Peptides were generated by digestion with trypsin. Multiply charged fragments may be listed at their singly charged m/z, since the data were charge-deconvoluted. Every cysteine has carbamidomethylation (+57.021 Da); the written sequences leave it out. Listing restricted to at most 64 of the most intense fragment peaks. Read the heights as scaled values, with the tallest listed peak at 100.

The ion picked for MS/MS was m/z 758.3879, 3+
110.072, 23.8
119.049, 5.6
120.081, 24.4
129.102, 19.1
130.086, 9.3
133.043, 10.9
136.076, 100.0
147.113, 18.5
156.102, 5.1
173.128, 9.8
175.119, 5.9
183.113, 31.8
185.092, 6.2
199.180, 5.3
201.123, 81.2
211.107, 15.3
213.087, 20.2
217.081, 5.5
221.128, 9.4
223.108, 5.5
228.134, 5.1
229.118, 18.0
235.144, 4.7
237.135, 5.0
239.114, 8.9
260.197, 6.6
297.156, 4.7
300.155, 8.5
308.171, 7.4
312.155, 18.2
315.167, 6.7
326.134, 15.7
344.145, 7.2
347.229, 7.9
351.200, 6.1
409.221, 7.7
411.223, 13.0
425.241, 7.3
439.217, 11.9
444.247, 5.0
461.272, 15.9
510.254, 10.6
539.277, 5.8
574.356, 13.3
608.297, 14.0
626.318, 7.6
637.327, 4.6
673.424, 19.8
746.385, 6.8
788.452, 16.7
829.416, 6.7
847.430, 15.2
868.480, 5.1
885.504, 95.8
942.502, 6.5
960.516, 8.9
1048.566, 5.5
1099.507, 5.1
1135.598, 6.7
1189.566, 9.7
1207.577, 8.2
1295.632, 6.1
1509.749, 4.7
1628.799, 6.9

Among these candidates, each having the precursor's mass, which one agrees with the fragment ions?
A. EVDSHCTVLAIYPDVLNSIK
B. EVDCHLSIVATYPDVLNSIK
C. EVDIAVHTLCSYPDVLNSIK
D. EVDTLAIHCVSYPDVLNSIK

The peptide is EVDIAVHTLCSYPDVLNSIK (C).

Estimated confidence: secure, 99%
Fragment annotation:
110.072,Imm-H
129.102,y1-H2O
130.086,y1-NH3
133.043,Imm-C(cam)
136.076,Imm-Y
147.113,y1
185.092,internal PD-CO
201.123,a2
211.107,b2-H2O
213.087,internal PD
228.134,internal LN
229.118,b2
237.135,internal VH
239.114,internal HT
260.197,y2
297.156,internal LNS-H2O
300.155,internal DIA
308.171,internal AVH
312.155,internal PDV
315.167,internal LNS
326.134,b3-H2O
344.145,b3
347.229,y3
409.221,internal AVHT
425.241,internal PDVL
439.217,b4-H2O
444.247,y4-NH3
461.272,y4
510.254,b5-H2O
574.356,y5
626.318,internal PDVLNS
673.424,y6
746.385,b7-H2O
788.452,y7
847.430,b8-H2O
868.480,y8-NH3
885.504,y8
960.516,b9-H2O
1048.566,y9
1135.598,y10
1207.577,b11-H2O
1295.632,y11
1509.749,y13
1628.799,y14-H2O